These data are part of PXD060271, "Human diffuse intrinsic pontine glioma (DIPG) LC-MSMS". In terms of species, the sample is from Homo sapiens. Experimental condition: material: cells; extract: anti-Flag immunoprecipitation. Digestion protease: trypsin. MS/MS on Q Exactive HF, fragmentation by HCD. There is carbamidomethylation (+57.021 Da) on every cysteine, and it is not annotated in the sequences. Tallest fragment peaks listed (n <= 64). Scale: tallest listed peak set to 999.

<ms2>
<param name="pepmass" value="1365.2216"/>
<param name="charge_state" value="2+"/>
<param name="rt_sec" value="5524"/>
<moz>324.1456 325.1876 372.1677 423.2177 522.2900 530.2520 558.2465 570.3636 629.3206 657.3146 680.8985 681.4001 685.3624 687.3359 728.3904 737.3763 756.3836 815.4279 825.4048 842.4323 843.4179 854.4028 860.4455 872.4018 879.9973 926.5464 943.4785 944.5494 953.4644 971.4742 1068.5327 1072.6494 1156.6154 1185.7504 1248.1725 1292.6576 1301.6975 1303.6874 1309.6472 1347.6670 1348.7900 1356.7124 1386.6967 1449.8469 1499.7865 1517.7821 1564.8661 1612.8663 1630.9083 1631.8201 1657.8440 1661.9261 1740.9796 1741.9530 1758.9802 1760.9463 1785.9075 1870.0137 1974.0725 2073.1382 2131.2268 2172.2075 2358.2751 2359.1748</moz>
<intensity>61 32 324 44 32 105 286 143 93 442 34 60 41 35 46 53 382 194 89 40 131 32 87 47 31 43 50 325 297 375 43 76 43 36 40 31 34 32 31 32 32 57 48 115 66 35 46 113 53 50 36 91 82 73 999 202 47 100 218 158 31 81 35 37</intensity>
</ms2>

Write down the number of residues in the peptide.
Peptide length = 23 residues.

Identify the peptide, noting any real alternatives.
YAHWVVSQPPDTYLKPLMTELLK - 99%

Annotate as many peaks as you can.
324.1456 internal HW
372.1677 b3
423.2177 internal HWV
530.2520 a4
558.2465 b4
629.3206 a5
657.3146 b5
685.3624 internal PLMTEL
687.3359 internal PPDTYL
728.3904 a6
756.3836 b6
815.4279 a7
825.4048 b7-H2O
843.4179 b7
879.9973 y15++
926.5464 y8-H2O
943.4785 a8
944.5494 y8
953.4644 b8-H2O
971.4742 b8
1068.5327 b9
1072.6494 y9
1185.7504 y10
1248.1725 y21++
1348.7900 y11
1356.7124 precursor-NH3++
1449.8469 y12
1564.8661 y13
1661.9261 y14
1740.9796 y15-H2O
1741.9530 y15-NH3
1758.9802 y15
1785.9075 b15
1870.0137 y16-NH3
1974.0725 y17
2073.1382 y18
2172.2075 y19
2358.2751 y20

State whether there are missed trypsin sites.
None present.

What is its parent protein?
Transportin-1 (TNPO1, Q92973), residues 473 to 495.

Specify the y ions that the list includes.
y8, y9, y10, y11, y12, y13, y14, y15, y17, y18, y19, y20 and y21.